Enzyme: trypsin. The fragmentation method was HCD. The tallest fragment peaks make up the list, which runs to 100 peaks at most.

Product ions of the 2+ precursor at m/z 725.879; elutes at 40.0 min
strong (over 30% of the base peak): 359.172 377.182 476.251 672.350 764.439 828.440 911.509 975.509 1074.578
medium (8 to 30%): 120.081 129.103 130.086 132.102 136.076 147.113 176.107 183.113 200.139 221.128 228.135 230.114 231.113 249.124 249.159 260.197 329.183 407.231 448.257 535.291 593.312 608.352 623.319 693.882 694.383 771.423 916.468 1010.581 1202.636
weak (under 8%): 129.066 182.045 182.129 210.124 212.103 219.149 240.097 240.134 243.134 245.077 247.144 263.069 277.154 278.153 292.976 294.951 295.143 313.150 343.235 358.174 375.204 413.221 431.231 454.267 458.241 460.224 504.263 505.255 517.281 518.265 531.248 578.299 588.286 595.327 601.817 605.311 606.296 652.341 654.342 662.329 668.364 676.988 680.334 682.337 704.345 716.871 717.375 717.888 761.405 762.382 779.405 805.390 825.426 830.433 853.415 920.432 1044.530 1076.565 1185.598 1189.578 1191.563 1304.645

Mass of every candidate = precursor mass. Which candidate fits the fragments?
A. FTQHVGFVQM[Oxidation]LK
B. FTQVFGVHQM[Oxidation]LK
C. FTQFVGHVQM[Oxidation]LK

Answer B: FTQVFGVHQM[Oxidation]LK. Series b and y, matched ions: 14 for A, 22 for B and 18 for C.

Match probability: 99%
Fragment ions: 120.081 [imm(F)], 129.103 [y1-H2O], 130.086 [y1-NH3], 147.113 [y1], 200.139 [QV-CO internal], 212.103 [TQ-H2O internal], 219.149 [VF-CO internal], 221.128 [a2], 228.135 [QV internal], 230.114 [TQ internal], 231.113 [b2-H2O], 247.144 [VF internal], 249.124 [b2], 260.197 [y2], 329.183 [TQV internal], 343.235 [y3-CH4SO], 359.172 [b3-H2O], 375.204 [QVF internal], 377.182 [b3], 407.231 [y3], 448.257 [a4], 458.241 [b4-H2O], 476.251 [b4], 517.281 [y4-H2O], 518.265 [y4-NH3], 535.291 [y4], 593.312 [y10-NH3^2], 595.327 [a5], 601.817 [y10^2], 605.311 [b5-H2O], 606.296 [b5-NH3], 608.352 [y5-CH4SO], 623.319 [b5], 652.341 [y11^2], 662.329 [b6-H2O], 672.350 [y5], 680.334 [b6], 693.882 [p-CH4SO^2], 694.383 [p-CH4SO^2 M+1], 716.871 [p-H2O^2], 717.375 [p-H2O^2 M+1], 761.405 [b7-H2O], 762.382 [b7-NH3], 764.439 [y7-CH4SO], 771.423 [y6], 779.405 [b7], 828.440 [y7], 911.509 [y8-CH4SO], 916.468 [b8], 975.509 [y8], 1010.581 [y9-CH4SO], 1044.530 [b9], 1074.578 [y9], 1191.563 [b10], 1202.636 [y10], 1304.645 [b11]